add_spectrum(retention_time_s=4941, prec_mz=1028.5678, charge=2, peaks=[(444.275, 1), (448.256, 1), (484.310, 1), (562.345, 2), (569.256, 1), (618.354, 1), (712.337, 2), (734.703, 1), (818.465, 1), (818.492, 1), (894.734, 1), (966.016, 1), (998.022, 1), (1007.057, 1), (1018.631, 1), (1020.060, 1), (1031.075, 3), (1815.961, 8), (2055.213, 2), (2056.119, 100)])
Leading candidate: KLPGDVTEGEVISLGLPFGK (confidence 60%)
Neutral mass: 2055.121 Da
Fragment assignments:
448.256 y4
618.354 y6
818.465 y8
1020.060 precursor-NH3(2+)

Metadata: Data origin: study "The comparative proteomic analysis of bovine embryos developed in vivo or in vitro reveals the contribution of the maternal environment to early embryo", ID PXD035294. Sample species: Bos taurus. The proteins were cleaved with trypsin. Measured on timsTOF.